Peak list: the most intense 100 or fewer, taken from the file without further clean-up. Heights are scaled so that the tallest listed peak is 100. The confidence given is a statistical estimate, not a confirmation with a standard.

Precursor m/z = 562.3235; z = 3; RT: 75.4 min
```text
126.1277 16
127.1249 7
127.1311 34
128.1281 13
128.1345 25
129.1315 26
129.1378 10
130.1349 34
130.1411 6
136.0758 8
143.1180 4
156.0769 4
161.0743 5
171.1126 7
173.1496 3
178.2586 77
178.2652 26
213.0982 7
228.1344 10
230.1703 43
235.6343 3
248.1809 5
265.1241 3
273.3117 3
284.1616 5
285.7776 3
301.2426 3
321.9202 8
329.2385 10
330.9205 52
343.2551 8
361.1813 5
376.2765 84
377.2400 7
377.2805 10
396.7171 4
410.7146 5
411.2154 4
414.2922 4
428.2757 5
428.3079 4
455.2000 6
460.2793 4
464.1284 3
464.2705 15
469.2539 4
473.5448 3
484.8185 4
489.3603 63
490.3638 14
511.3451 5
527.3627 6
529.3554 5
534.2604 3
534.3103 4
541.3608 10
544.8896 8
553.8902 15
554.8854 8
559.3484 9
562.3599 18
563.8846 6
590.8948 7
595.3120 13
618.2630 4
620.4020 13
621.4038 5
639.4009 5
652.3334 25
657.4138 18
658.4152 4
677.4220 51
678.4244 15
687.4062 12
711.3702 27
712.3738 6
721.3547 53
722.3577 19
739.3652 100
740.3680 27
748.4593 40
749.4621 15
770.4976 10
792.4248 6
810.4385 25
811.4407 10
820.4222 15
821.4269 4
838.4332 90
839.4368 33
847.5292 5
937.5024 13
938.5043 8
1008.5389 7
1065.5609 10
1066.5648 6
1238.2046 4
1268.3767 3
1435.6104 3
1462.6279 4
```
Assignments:
376.2765  y1
489.3603  y2
620.4020  y3
677.4220  y4
748.4593  y5
847.5292  y6
377.2400  b1
464.2705  b2
595.3120  b3
652.3334  b4
739.3652  b5
838.4332  b6
937.5024  b7
1008.5389  b8
1065.5609  b9
721.3547  b5-H2O
820.4222  b6-H2O
711.3702  a5
810.4385  a6
143.1180  int. VA-CO
171.1126  int. VA
228.1344  int. VAG
230.1703  whole tag
126.1277  tag reporter
127.1249  tag reporter
127.1311  tag reporter
128.1281  tag reporter
128.1345  tag reporter
129.1315  tag reporter
129.1378  tag reporter
130.1349  tag reporter
130.1411  tag reporter
377.2805  y1 isotope
490.3638  y2 isotope
621.4038  y3 isotope
678.4244  y4 isotope
712.3738  a5 isotope
722.3577  b5-H2O isotope
740.3680  b5 isotope
749.4621  y5 isotope
811.4407  a6 isotope
821.4269  b6-H2O isotope
839.4368  b6 isotope
938.5043  b7 isotope
1066.5648  b9 isotope
Match: (+229.16)-FSMGSVVAGMLK(+229.16)
How sure: very high
Modified residues: a TMT 6/10/11-plex tag on the N-terminus and a TMT 6/10/11-plex tag on K12 | Error: +1.7 ppm | Matched intensity: 69%

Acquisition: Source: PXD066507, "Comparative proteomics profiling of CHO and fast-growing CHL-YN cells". Sample from Cricetulus griseus. Sample details: tmt channels: CHO-K1-IgG cells, CHL-YN-IgG cells, lung tissue (triplicates); fraction: 23. Digestion enzyme: trypsin. The spectra come from Orbitrap Fusion Lumos, and fragmentation was by HCD.